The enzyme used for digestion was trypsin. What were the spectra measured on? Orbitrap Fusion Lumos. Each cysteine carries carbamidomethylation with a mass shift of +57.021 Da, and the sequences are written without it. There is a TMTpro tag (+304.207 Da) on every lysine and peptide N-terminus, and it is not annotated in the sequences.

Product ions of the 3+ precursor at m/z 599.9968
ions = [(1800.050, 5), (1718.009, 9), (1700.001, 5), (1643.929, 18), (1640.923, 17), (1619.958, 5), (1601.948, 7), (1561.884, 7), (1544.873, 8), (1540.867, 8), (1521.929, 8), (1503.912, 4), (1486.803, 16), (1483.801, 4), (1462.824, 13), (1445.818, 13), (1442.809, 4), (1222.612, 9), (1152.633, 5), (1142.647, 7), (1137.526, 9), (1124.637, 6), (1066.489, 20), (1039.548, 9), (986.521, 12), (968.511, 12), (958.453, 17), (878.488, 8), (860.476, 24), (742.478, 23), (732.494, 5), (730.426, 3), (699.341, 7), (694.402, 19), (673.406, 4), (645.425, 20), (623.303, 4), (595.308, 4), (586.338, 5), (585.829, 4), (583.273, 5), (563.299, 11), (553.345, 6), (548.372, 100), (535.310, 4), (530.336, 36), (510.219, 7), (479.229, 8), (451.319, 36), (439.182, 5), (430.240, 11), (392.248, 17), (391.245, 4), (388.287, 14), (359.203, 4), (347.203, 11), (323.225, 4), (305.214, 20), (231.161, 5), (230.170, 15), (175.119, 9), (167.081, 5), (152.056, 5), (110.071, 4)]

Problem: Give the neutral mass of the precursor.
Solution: Mass (neutral) 1796.969 Da, computed as (m/z − 1.00728) × 3.

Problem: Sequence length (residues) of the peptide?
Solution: Number of residues: 10.

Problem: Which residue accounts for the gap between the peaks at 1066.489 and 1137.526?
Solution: A gap of 71.037 fits alanine (A), residue mass 71.037.

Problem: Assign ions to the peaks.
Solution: 451.32 [y1 +K], 548.37 [y2 +P], 732.49 [y4 +AI], 231.16 [b1^2 +R], 1066.49 [b6], 1137.53 [b7 +A], 530.34 [b2-H3PO4], 968.51 [b6-H3PO4], 1039.55 [b7-H3PO4], 1152.63 [b8-H3PO4], 439.18 [int PPED], 510.22 [int PPEDA], 623.30 [int PPEDAI], 305.21 [tag ion]

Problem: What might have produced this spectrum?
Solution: RS[+79.9663]PPEDAIPK
Estimated confidence: 99%

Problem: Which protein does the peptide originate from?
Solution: Regulator of chromosome condensation (Rcc1, Q8VE37), residues 10 to 19.

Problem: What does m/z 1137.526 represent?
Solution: The annotation at m/z 1137.526 is b7, which stands for the first 7 residues (RSPPEDA), charge 1+.

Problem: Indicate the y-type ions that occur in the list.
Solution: y1, y2 and y4.

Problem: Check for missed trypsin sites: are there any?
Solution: Missed cleavage count: 1; located after R1.